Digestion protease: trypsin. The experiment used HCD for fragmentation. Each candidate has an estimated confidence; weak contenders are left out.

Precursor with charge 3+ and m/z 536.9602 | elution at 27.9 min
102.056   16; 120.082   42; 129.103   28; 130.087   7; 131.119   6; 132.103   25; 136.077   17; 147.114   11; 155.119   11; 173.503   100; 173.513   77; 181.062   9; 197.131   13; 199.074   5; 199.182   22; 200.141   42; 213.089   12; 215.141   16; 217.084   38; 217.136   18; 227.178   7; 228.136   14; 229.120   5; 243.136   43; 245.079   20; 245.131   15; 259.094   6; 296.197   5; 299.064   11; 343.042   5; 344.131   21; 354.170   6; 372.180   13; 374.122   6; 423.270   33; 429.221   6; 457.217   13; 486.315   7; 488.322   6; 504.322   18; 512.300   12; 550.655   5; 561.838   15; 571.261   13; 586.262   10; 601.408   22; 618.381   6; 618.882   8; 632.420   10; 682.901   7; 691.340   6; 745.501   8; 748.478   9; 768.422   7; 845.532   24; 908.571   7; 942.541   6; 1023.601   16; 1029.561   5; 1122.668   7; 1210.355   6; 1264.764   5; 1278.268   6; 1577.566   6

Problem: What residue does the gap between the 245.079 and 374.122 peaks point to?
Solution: Measured gap 129.043 versus residue mass 129.043: a match to glutamate (E).

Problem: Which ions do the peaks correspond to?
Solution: 147.114 (y1), 504.322 (y4), 632.420 (y5), 745.501 (y6), 908.571 (y7), 1023.601 (y8), 512.300 (y8^2), 1122.668 (y9), 561.838 (y9^2), 618.381 (y10^2), 682.901 (y11^2), 245.079 (b2), 374.122 (b3), 129.103 (y1-H2O), 130.087 (y1-NH3), 486.315 (y4-H2O), 217.084 (a2), 354.170 (int(EEI-H2O)), 372.180 (int(EEI)), 102.056 (Imm-E), 120.082 (Imm-F), 136.077 (Imm-Y), 618.882 (y10^2 13C)

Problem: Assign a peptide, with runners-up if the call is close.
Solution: DEEIVDYIKPLFK (99%)

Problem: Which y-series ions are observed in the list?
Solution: y1, y4, y5, y6, y7, y8, y9, y10 and y11.

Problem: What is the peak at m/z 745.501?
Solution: That peak, m/z 745.501, is y6: the last 6 residues (IKPLFK), charge 1+.

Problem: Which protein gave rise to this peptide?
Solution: Sulfite reductase [NADPH] subunit beta (MET5, P47169), residues 1390 to 1402.

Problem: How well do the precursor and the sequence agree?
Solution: Calculated m/z 536.9555 implies an error of +8.8 ppm.